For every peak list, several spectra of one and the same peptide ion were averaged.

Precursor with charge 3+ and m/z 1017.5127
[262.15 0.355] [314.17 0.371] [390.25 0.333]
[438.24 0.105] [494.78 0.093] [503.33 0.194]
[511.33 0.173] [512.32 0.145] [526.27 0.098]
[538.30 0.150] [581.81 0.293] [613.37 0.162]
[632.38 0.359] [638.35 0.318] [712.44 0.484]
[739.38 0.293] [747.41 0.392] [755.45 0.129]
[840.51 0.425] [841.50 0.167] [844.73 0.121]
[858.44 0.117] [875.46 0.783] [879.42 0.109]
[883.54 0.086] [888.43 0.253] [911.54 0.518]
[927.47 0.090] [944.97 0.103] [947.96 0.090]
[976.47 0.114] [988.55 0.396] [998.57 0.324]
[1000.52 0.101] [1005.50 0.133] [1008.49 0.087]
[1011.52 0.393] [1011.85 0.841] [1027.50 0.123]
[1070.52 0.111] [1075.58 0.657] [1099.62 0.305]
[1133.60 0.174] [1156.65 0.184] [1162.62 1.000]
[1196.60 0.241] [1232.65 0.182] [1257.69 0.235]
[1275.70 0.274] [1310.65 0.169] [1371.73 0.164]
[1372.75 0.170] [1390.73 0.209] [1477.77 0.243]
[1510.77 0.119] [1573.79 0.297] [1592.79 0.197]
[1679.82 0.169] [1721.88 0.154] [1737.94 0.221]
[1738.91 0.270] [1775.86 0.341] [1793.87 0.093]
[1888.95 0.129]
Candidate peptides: {"IRELTVQASTGTNSDSDLSSIQDEIKSR": "99%"}
PTMs: none | Elemental formula: C124H212N38O51 | Bonds covered: 23 of 27
What each peak is: y2 = 262.15, y3 = 390.25, y7++ = 438.24, y8++ = 494.78, y4 = 503.33, b4 = 512.32, y9++ = 538.30, y10++ = 581.81, b5 = 613.37, y5 = 632.38, y11++ = 638.35, b6 = 712.44, y13++ = 739.38, y6 = 747.41, b7 = 840.51, y7-NH3 = 858.44, y7 = 875.46, b17-H2O++ = 879.42, a8 = 883.54, b17++ = 888.43, b8 = 911.54, b18++ = 944.97, y17++ = 947.96, y18++ = 976.47, y8 = 988.55, b9 = 998.57, p-H2O+++ = 1011.52, p-NH3+++ = 1011.85, y20++ = 1070.52, y9 = 1075.58, b10 = 1099.62, b11 = 1156.65, y10 = 1162.62, b12 = 1257.69, y11 = 1275.70, b13 = 1371.73, b13 M+1 = 1372.75, y12 = 1390.73, y13 = 1477.77, b15 = 1573.79, y14 = 1592.79, y15 = 1679.82, b17 = 1775.86, y16 = 1793.87, b18 = 1888.95

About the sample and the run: Species sampled: Escherichia coli. Fragmentation used: HCD.